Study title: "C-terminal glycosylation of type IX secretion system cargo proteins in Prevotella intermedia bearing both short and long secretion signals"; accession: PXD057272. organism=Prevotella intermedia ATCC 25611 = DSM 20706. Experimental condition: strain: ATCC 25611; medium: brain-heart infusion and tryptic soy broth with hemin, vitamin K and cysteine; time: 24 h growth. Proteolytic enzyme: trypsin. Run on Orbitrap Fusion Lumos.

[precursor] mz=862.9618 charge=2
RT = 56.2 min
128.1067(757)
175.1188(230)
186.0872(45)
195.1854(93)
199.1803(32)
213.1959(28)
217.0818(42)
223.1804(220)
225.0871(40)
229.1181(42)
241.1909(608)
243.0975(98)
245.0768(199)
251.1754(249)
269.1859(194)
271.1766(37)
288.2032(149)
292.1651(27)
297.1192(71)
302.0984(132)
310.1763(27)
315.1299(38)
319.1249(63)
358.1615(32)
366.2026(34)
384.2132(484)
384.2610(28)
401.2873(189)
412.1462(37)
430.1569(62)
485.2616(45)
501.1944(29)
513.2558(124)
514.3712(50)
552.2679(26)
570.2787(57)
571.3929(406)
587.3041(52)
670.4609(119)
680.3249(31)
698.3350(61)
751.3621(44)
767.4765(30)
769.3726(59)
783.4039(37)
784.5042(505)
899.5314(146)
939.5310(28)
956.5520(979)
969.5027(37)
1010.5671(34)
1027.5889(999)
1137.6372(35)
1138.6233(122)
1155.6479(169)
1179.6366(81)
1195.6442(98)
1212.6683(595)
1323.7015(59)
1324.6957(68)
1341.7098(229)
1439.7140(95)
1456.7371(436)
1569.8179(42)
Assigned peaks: [(128.1067, "a1"), (175.1188, "y1"), (186.0872, "internal GQ"), (217.0818, "internal DE-CO"), (229.1181, "internal LD"), (241.1909, "a2"), (245.0768, "internal DE"), (251.1754, "b2-H2O"), (269.1859, "b2"), (271.1766, "y2-NH3"), (288.2032, "y2"), (297.1192, "internal EGQ-H2O"), (302.0984, "internal DEG"), (315.1299, "internal EGQ"), (358.1615, "internal LDE"), (366.2026, "b3-H2O"), (384.2132, "b3"), (384.2610, "y3-NH3"), (401.2873, "y3"), (430.1569, "internal DEGQ"), (485.2616, "a4"), (513.2558, "b4"), (514.3712, "y4"), (552.2679, "b5-H2O"), (570.2787, "b5"), (571.3929, "y5"), (670.4609, "y6"), (680.3249, "b6-H2O"), (698.3350, "b6"), (751.3621, "b7-H2O"), (767.4765, "y7-NH3"), (769.3726, "b7"), (784.5042, "y7"), (899.5314, "y8"), (939.5310, "y9-NH3"), (956.5520, "y9"), (1010.5671, "y10-NH3"), (1027.5889, "y10"), (1137.6372, "y11-H2O"), (1138.6233, "y11-NH3"), (1155.6479, "y11"), (1195.6442, "y12-NH3"), (1212.6683, "y12"), (1323.7015, "y13-H2O"), (1324.6957, "y13-NH3"), (1341.7098, "y13"), (1439.7140, "y14-NH3"), (1456.7371, "y14"), (1569.8179, "y15")]
Candidate: (+42.01)-LLDEGQAGDNVGLLLR
Est. probability: 70%
Close rivals: something unlisted (prob. 30%)
Observed mass: 1723.909 Da